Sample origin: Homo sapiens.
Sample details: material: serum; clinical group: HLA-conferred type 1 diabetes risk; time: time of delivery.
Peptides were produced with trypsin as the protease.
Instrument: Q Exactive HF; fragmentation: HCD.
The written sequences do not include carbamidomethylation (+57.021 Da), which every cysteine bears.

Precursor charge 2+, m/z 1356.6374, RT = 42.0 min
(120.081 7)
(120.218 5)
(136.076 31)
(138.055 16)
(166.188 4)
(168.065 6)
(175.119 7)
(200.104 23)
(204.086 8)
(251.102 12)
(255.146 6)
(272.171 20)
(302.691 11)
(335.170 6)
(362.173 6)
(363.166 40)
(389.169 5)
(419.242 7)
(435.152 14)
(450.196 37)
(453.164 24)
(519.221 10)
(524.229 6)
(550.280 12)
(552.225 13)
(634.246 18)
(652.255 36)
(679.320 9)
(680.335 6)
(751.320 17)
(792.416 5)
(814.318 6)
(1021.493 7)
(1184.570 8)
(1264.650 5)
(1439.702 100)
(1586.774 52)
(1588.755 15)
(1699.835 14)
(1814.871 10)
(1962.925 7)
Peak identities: 175.119 = y1 +R | 272.171 = y2 +P | 419.242 = y3 +F | 550.280 = y4 +M | 679.320 = y5 +E | 792.416 = y6 +L | 1021.493 = y8 +QT | 1184.570 = y9 +Y | 1439.702 = y12 +PGT | 1586.774 = y13 +F | 1699.835 = y14 +I | 1814.871 = y15 +D | 200.104 = b2 +[Carbamyl]-GV | 363.166 = b3 +Y | 450.196 = b4 +S | 652.255 = b6 +SD | 751.320 = b7 +V | 255.146 = y2-17 | 519.221 = b5-18 | 634.246 = b6-18 | 335.170 = a3 | 251.102 = int YS | 362.173 = int DVF | 453.164 = int YSSD | 120.081 = imm F | 136.076 = imm Y
Potential peptides:
* [Carbamyl]-GVYSSDVFDIFPGTYQTLEMFPR	90%
Modifications: carbamylation on the N-terminus
Elemental formula: C125H178N28O38S
Explained intensity: 80%
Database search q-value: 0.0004
From protein: Ceruloplasmin (CP, P00450)
Protein's organism: Homo sapiens
Residues the ladder does not order: G1-V2, S5-D6, P12-T14, Q16-T17